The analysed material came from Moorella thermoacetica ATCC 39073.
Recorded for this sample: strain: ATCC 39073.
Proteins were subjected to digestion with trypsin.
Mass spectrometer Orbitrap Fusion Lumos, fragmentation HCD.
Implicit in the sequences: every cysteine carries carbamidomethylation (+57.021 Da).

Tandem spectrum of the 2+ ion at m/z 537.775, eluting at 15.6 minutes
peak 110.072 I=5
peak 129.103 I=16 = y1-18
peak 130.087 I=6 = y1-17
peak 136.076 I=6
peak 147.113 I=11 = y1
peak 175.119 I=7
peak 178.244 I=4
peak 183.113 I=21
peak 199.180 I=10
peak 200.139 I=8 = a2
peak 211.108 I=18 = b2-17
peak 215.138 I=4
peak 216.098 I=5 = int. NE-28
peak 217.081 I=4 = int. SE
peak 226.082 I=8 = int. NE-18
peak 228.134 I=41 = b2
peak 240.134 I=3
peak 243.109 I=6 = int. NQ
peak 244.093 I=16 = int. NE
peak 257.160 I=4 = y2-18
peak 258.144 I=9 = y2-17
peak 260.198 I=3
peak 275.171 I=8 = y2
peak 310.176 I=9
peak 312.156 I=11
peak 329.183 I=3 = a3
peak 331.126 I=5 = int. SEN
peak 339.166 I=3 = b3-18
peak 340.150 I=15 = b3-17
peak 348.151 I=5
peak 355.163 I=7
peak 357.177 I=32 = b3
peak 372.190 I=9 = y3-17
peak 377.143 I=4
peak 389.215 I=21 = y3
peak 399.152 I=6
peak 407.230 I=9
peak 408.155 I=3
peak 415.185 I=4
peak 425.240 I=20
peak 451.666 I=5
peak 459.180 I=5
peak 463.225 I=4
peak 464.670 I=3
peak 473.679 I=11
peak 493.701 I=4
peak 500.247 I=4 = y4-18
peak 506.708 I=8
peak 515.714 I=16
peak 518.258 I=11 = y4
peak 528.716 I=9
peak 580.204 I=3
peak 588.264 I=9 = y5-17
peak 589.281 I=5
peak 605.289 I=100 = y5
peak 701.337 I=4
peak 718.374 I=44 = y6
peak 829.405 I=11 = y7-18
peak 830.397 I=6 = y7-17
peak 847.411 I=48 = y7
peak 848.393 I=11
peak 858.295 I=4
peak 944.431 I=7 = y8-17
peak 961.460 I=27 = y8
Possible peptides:
- LNEISENQK, toss-up
- INEISENQK, toss-up